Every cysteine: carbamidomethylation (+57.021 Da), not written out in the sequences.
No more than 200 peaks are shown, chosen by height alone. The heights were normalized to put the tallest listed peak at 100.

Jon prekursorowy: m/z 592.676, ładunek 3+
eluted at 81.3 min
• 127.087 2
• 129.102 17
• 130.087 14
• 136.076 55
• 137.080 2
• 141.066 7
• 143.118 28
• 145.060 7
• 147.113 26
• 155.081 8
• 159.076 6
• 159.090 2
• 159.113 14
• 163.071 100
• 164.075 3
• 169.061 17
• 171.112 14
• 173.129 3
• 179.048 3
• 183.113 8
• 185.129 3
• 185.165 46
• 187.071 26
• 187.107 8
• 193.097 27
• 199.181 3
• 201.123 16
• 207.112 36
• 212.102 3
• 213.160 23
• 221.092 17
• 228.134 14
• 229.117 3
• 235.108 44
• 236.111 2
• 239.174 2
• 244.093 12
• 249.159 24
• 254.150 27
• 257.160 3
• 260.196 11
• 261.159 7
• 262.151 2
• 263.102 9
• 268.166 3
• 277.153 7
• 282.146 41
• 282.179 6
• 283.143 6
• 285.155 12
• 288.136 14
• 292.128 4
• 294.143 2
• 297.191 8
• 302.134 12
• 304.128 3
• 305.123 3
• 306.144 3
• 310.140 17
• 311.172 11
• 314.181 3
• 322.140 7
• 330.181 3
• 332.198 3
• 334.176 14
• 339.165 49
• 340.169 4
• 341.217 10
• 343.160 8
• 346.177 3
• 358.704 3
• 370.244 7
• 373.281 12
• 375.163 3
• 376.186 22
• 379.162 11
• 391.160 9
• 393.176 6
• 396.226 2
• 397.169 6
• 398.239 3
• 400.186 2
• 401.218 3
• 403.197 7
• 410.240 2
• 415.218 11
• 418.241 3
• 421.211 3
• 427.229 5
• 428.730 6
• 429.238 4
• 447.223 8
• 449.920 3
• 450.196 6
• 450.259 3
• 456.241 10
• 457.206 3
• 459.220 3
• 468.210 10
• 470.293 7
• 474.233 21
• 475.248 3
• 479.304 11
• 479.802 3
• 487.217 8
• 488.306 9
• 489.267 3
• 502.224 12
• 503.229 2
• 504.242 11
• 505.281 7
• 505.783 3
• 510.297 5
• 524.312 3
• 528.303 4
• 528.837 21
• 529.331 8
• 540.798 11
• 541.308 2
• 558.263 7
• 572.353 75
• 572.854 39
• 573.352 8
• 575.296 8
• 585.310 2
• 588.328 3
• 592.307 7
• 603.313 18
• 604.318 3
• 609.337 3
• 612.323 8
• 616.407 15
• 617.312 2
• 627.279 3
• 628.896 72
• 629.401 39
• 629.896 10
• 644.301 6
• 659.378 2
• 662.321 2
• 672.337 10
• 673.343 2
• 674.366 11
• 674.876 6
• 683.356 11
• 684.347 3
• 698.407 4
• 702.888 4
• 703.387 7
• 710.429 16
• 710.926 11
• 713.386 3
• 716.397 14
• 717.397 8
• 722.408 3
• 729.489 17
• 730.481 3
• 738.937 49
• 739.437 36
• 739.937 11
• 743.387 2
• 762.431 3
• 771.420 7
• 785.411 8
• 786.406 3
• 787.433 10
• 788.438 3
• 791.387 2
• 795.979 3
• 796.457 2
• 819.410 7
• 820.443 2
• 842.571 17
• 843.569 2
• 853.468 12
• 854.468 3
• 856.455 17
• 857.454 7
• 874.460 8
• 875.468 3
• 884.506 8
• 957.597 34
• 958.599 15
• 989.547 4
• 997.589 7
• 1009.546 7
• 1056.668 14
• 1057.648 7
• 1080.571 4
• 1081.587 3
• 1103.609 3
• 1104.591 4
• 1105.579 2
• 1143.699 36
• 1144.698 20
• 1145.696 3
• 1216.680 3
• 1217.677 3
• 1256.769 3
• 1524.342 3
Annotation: 147.113 = y(1) +K; 260.196 = y(2) +L; 373.281 = y(3) +I; 488.306 = y(4) +D; 616.407 = y(5) +K; 729.489 = y(6) +L; 842.571 = y(7) +L; 957.597 = y(8) +D; 479.304 = y(8)++; 1056.668 = y(9) +V; 528.837 = y(9)++; 1143.699 = y(10) +S; 572.353 = y(10)++; 628.896 = y(11)++ +I; 710.429 = y(12)++ +Y; 738.937 = y(13)++ +G; 187.071 = b(2) +EG; 129.102 = y(1)-H2O; 130.087 = y(1)-NH3; 470.293 = y(4)-H2O; 169.061 = b(2)-H2O; 282.146 = b(3)-H2O; 339.165 = b(4)-H2O; 502.224 = b(5)-H2O; 159.076 = a(2); 228.134 = int(GLG); 302.134 = int(SVD); 334.176 = int(LGY); 415.218 = int(ISVD); 421.211 = int(GYIS); 136.076 = imm. Y; 137.080 = imm. Y isotope; 340.169 = b(4)-H2O isotope; 479.802 = y(8)++ isotope; 503.229 = b(5)-H2O isotope; 572.854 = y(10)++ isotope; 573.352 = y(10)++ 2nd isotope; 629.401 = y(11)++ isotope; 710.926 = y(12)++ isotope; 739.437 = y(13)++ isotope; 739.937 = y(13)++ 2nd isotope; 843.569 = y(7) isotope; 958.599 = y(8) isotope; 1144.698 = y(10) isotope; 1145.696 = y(10) 2nd isotope
Top candidate: EGLGYISVDLLKDILK
Confidence: near certain
Modified residues: none
Calculated monoisotopic mass: 1775.0081 Da
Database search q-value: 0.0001
Protein: EF-hand domain-containing protein (PSYICH_LOCUS10773, A0A9P0D503)
Residues: 115-130
Organism: Psylliodes chrysocephalus
Measured neutral mass: 1775.006 Da
Residues the ladder does not order: E1-G2
Another precursor seems to contribute: LVQDFLASFSG [z=2] - 163.071 = y(2); 213.160 = b(2); 310.140 = y(3); 341.217 = b(3); 397.169 = y(4); 468.210 = y(5); 603.313 = b(5); 716.397 = b(6); 787.433 = b(7)

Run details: This sample is of Psylliodes chrysocephalus origin. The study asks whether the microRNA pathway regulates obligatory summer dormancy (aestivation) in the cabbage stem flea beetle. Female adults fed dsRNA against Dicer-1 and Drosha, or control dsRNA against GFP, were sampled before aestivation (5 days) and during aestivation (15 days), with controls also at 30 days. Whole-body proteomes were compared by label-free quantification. The proteins had been digested by trypsin. The measurements used Q Exactive as the mass spectrometer and HCD for fragmentation.